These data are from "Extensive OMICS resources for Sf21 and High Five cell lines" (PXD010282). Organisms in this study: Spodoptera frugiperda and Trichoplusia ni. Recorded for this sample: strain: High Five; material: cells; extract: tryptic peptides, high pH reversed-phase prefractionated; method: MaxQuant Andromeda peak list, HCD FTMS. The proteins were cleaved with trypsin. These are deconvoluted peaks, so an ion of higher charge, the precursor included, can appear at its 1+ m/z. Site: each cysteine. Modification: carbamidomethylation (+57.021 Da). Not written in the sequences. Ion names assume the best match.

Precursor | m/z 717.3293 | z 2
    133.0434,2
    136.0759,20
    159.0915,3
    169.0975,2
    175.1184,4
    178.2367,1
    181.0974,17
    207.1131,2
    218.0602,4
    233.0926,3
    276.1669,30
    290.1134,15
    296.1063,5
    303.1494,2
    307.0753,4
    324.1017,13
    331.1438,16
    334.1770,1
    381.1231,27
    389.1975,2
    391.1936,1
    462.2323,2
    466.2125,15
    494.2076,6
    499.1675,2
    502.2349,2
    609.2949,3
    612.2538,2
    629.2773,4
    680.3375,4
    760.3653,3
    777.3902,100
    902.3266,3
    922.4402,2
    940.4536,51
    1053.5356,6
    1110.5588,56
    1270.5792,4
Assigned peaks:
ion	m/z
y1	175.1184
y2	276.1669
y3	391.1936
y4	462.2323
y5	609.2949
y6	680.3375
y7	777.3902
y7^2+	389.1975
y8	940.4536
y9	1053.5356
y10	1110.5588
y11	1270.5792
b2	324.1017
b3	381.1231
b4	494.2076
y7-NH3	760.3653
y8-H2O	922.4402
a2	296.1063
a4	466.2125
internal PA	169.0975
internal CG	218.0602
internal CGL	331.1438
internal GLY	334.1770
imm. C(cam)	133.0434
imm. Y	136.0759
Proposed sequence: YCGLYPAFADTR [high]
Calculated monoisotopic mass: 1432.6445 Da; Precursor error: -0.3 ppm; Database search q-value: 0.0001; Order not shown by the fragments: none